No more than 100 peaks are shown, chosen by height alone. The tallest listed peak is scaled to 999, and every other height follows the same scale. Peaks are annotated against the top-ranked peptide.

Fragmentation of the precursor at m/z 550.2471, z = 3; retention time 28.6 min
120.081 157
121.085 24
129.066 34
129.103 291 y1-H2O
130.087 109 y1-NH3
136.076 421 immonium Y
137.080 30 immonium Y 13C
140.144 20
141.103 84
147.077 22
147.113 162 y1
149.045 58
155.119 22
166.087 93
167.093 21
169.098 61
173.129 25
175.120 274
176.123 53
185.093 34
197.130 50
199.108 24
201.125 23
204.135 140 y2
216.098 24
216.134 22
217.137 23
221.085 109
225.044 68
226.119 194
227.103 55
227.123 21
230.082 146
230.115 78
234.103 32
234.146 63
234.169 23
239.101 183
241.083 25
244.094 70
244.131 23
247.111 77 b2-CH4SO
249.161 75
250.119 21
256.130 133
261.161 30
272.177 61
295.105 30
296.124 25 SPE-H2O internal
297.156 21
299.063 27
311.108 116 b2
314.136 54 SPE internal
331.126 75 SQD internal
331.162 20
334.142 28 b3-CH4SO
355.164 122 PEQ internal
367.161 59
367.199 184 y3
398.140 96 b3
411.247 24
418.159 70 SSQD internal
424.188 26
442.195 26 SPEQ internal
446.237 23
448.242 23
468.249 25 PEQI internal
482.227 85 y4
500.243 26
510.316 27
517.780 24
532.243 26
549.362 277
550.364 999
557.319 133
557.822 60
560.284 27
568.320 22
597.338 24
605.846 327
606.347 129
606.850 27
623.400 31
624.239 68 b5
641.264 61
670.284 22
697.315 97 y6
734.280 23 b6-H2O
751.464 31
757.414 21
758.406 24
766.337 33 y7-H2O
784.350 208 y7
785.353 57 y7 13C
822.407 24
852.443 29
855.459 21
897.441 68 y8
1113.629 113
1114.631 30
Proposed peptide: YM(ox)SPEQISSQDYGK [99%]
Chemical formula: C70H105N17O27S
Precursor mass error: +6.6 ppm
Matched intensity: 33%
Backbone bonds with an ion: 10 of 13
From protein: Interferon-induced, double-stranded RNA-activated protein kinase (EIF2AK2, P19525)
Protein positions: 454-467
Observed mass: 1647.719 Da
Residues the ladder does not order: Y1-M2, P4-E5, S9-Q10

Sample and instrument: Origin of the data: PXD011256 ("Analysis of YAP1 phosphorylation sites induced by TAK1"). Species: Homo sapiens. The study maps YAP residues phosphorylated by the kinase TAK1. Flag-tagged YAP was immunoprecipitated from HEK293T cells co-transfected with HA-tagged wild-type TAK1 or a kinase-dead TAK1 mutant, and its phosphorylation sites were compared by LC-MS/MS. Conditions of this sample: strain: HEK293T; material: cells; genotype: Flag-YAP with HA-TAK1 overexpression; extract: anti-Flag immunoprecipitate (YAP). Enzyme: trypsin. MS2 spectra: HCD, acquired on LTQ Orbitrap Elite.